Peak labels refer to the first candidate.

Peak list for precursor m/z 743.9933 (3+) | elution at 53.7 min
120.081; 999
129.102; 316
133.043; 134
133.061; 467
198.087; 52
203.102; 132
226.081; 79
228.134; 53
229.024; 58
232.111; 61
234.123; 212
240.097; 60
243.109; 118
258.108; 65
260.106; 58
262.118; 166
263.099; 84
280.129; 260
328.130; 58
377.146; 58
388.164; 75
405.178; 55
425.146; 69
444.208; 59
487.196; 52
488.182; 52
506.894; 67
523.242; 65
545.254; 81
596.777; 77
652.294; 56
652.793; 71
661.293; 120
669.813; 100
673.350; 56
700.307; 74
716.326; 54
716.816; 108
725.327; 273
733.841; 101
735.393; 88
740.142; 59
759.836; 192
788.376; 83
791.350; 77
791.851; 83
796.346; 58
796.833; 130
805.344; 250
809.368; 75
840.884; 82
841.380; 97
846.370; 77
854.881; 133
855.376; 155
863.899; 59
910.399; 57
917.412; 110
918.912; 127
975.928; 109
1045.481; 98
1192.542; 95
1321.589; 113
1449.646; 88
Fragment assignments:
| m/z | ion |
|---|---|
| 133.06 | y(1) +N |
| 280.13 | y(2) +F |
| 444.21 | b(4) |
| 545.25 | b(5) +T |
| 673.35 | b(6) +K |
| 788.38 | b(7) +D |
| 917.41 | b(8) +E |
| 1045.48 | b(9) +Q |
| 523.24 | b(9) 2+ |
| 1192.54 | b(10) +F |
| 596.78 | b(10) 2+ |
| 1321.59 | b(11) +E |
| 661.29 | b(11) 2+ |
| 1449.65 | b(12) +Q |
| 725.33 | b(12) 2+ |
| 805.34 | b(13) 2+ +C(+57.02) |
| 854.88 | b(14) 2+ +V |
| 918.91 | b(15) 2+ +Q |
| 975.93 | b(16) 2+ +N |
| 262.12 | y(2)-H2O |
| 263.10 | y(2)-NH3 |
| 377.15 | y(3)-NH3 |
| 652.29 | b(11)-H2O 2+ |
| 716.33 | b(12)-H2O 2+ |
| 716.82 | b(12)-NH3 2+ |
| 796.83 | b(13)-NH3 2+ |
| 846.37 | b(14)-NH3 2+ |
| 910.40 | b(15)-NH3 2+ |
| 228.13 | int VQ |
| 232.11 | int C(+57.02)V-CO |
| 240.10 | int EQ-H2O |
| 243.11 | int QN |
| 258.11 | int EQ |
| 260.11 | int C(+57.02)V |
| 388.16 | int QC(+57.02)V |
| 405.18 | int EQF |
| 120.08 | immonium F |
| 133.04 | immonium C(cam) |
| 652.79 | b(11)-H2O 2+ isotope |
| 855.38 | b(14) 2+ isotope |
ID: KADETKDEQFEQC(+57.02)VQNFN, very strong, 99%
Molecular formula: C93H140N26O36S
Monoisotopic mass: 2228.9644 Da
Backbone bonds with an ion: 14 of 17
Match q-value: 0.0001
Protein: Myc box-dependent-interacting protein 1 (BIN1, O00499)
Residues: 35-52
Species: Homo sapiens
Neutral mass: 2228.958 Da

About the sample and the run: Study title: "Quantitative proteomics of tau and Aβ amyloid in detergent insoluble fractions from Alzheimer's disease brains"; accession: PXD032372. Sample origin: Homo sapiens. Sample conditions: material: frontal cortex; clinical group: Alzheimer's disease. Digestion: Lys-N. Fragmentation was carried out by HCD, with Orbitrap Eclipse as the instrument.